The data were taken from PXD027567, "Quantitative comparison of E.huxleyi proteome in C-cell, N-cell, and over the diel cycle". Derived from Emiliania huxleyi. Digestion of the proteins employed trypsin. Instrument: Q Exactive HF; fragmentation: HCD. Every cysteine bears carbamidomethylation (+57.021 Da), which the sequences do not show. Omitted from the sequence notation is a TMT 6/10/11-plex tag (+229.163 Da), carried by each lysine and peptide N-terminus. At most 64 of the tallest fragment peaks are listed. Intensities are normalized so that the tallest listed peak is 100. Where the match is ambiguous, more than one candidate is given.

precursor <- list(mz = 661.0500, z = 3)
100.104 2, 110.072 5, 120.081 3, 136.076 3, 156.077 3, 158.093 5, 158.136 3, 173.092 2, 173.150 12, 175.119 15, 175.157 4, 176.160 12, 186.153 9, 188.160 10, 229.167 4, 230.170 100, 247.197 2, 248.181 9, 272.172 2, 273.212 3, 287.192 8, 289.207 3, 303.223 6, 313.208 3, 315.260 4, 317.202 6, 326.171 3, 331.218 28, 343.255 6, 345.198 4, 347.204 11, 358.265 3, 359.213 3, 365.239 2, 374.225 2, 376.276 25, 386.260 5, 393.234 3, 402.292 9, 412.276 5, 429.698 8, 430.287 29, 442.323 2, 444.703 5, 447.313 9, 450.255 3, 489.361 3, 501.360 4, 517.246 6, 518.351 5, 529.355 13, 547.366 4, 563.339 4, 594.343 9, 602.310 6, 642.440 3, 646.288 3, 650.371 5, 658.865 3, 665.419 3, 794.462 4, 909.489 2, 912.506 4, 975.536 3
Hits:
- SGGGNIKDEFAAK: firm, 99%
PTMs: only the fixed ones | Calculated monoisotopic mass: 1980.1249 Da | Explained intensity: 44% | Backbone bonds with an ion: 9 of 12 | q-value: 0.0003 | Protein: Peptidyl-prolyl cis-trans isomerase (EMIHUDRAFT_414143, R1E946) | Neutral mass: 1980.128 Da
Ions assigned: 376.276 is y1 +K, 447.313 is y2 +A, 518.351 is y3 +A, 665.419 is y4 +F, 794.462 is y5 +E, 909.489 is y6 +D, 317.202 is b1 +S, 374.225 is b2 +G, 602.310 is b5 +GGN, 594.343 is b8^2+ +IKD, 658.865 is b9^2+ +E, 358.265 is y1-H2O, 430.287 is y2-NH3, 289.207 is a1, 120.081 is imm(F), 230.170 is tag ion